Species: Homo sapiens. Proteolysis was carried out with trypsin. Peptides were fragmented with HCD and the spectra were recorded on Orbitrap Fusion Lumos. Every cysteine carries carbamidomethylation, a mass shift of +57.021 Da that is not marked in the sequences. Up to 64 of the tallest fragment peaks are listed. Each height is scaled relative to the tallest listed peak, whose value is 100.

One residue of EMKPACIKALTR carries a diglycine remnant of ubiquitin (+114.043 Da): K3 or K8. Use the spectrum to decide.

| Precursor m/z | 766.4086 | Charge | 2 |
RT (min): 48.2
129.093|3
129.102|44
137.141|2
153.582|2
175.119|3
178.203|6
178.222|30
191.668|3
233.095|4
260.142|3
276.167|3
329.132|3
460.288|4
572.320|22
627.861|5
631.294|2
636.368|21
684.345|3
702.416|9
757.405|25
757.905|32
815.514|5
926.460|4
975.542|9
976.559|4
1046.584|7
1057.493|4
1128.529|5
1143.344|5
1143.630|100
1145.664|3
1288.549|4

The answer is K8, corresponding to EMKPACIK[GG]ALTR. Agreement with y9²⁺ at 572.320, y7 at 975.542 and y9 at 1143.630 is found for K8 but not for K3.

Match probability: 99%
Assigned peaks: 175.119 = y1, 276.167 = y2, 460.288 = y4, 815.514 = y6, 975.542 = y7, 1046.584 = y8, 1143.630 = y9, 572.320 = y9²⁺, 636.368 = y10²⁺, 233.095 = a2, 757.405 = precursor-H2O²⁺, 260.142 = int MK, 757.905 = precursor-H2O²⁺ 13C